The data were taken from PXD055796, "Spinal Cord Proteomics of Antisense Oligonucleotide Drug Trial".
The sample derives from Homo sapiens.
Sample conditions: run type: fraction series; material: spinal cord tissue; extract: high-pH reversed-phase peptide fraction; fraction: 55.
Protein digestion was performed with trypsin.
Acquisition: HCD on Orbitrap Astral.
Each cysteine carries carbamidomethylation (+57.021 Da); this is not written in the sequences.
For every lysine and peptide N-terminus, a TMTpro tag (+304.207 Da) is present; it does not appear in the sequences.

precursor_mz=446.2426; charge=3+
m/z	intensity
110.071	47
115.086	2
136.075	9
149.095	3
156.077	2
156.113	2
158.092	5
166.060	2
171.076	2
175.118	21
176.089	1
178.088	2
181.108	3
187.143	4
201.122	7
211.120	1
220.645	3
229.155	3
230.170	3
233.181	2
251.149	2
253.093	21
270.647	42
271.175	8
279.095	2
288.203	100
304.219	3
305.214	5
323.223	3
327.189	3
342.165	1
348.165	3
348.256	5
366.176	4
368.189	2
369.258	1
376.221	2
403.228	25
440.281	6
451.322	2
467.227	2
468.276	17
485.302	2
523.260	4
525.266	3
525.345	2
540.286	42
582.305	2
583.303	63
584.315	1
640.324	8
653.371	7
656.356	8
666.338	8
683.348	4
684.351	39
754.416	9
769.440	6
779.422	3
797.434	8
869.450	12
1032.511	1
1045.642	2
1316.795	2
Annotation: immonium H = 110.07, immonium Y = 136.08, y1-NH3 = 158.09, y1 = 175.12, internal IH = 251.15, internal HD = 253.09, y4^2+ = 270.65, y2-NH3 = 271.18, y2 = 288.20, intact tag = 305.21, y5^2+ = 327.19, internal IHD = 366.18, y3 = 403.23, a1 = 440.28, internal DTIH = 467.23, b1 = 468.28, y4-NH3 = 523.26, b6^2+ = 525.27, y4 = 540.29, b2 = 583.30, y5 = 653.37, a3 = 656.36, b3-H2O = 666.34, b3 = 684.35, y6 = 754.42, a4 = 769.44, b4-H2O = 779.42, b4 = 797.43, y7 = 869.45
Likeliest peptide: YDTIHDIR (near certain)
Elemental formula: C53[13C]7H94N14[15N]2O18
Precursor mass error: -3.6 ppm
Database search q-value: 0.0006
Organism: Homo sapiens
Precursor neutral mass: 1335.706 Da
Residues whose order the peaks leave open: none